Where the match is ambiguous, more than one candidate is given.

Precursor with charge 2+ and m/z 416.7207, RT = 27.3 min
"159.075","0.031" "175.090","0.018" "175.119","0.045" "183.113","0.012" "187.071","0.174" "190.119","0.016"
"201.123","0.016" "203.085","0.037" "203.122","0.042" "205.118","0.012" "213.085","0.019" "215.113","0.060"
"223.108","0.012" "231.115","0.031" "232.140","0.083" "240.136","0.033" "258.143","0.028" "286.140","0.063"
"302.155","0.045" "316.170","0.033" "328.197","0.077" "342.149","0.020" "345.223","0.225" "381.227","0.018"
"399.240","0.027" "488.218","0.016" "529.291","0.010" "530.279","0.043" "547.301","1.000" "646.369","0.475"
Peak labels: 175.119: y1 +R; 232.140: y2 +G; 345.223: y3 +I; 547.301: y5 +MA; 646.369: y6 +V; 187.071: b2 +GE; 286.140: b3 +V; 488.218: b5 +MA; 215.113: y2-NH3; 328.197: y3-NH3; 530.279: y5-NH3; 159.075: a2; 258.143: a3; 175.090: internal MA-CO; 203.085: internal MA; 203.122: internal VM-CO; 231.115: internal VM; 302.155: internal VMA; 316.170: internal MAI
Possible sequences:
1) GEVMAIGR	almost certain, 99%
Modified residues: none
Monoisotopic mass: 831.4273 Da
Protein match: Carbamoyl-phosphate synthase [ammonia], mitochondrial (Cps1, P07756)
Measured neutral mass: 831.427 Da
Specificity: one end was not made by the enzyme

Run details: The sample originates from Rattus norvegicus. The enzyme used for digestion was trypsin. The spectra were recorded on impact II.